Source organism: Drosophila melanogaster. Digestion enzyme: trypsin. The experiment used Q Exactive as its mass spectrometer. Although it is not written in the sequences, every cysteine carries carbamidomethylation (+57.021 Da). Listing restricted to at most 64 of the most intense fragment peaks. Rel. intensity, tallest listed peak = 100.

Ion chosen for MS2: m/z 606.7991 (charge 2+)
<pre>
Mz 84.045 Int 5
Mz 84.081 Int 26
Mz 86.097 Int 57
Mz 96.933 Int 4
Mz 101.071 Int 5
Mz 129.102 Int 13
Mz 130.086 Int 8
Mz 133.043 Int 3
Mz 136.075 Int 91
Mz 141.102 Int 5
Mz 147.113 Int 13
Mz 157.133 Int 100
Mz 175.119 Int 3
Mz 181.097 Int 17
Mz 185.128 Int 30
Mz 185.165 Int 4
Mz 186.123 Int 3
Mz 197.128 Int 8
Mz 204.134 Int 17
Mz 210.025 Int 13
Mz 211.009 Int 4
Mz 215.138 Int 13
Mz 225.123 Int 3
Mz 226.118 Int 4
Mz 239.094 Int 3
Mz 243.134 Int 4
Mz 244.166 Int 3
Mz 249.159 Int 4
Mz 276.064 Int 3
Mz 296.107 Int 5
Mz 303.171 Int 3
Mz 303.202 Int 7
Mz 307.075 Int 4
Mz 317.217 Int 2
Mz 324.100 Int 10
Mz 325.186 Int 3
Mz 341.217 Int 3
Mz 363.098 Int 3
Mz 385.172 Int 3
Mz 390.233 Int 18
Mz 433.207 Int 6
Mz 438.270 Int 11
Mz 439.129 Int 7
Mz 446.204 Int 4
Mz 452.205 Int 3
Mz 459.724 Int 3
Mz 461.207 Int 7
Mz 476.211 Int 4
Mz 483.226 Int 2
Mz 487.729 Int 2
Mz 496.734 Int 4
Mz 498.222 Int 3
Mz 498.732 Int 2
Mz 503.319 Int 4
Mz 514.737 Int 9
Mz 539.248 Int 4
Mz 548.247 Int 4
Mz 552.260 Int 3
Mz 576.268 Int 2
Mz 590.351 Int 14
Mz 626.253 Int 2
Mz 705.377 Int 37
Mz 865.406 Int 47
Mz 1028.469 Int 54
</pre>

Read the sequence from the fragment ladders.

The precursor ion (m/z 606.7991, charge 2+) has a neutral mass of 1211.584 Da.

In the y series, reading runs from the C-terminus and begins at water plus a proton (19.018):
y1 147.113: +128.095 = K
y2 204.134: +57.021 = G
y3 303.202: +99.068 = V
y4 390.233: +87.031 = S
y5 503.319: +113.086 = L/I
y6 590.351: +87.032 = S
y7 705.377: +115.026 = D
y8 865.406: +160.029 = C(+57.02)
y9 1028.469: +163.063 = Y
From the final y ion to the whole peptide (MH+): 184.12 = perhaps A + L/I (order unknown)

These singly charged ions give only part of the sequence: [184.12 Da]YCDSLSVGK. Each L may be isoleucine.

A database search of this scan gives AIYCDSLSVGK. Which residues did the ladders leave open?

- AI: calculated 184.121, observed 184.12
Peptide mass: 1211.586 Da (calculated).

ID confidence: firm, 99%
Identified fragments:
ion	m/z
y(1)+	147.113
y(2)+	204.134
y(3)+	303.202
y(4)+	390.233
y(5)+	503.319
y(6)+	590.351
y(7)+	705.377
y(8)+	865.406
y(8)++	433.207
y(9)+	1028.469
y(9)++	514.737
b(2)+	185.128
y(1)-H2O+	129.102
y(1)-NH3+	130.086
y(2)-H2O+	186.123
a(2)+	157.133
internal-CD	276.064
internal-YC-CO	296.107
internal-YC	324.100
internal-CDS	363.098
internal-YCD	439.129
immonium K-NH3	84.081
immonium L/I	86.097
immonium C(cam)	133.043
immonium Y	136.075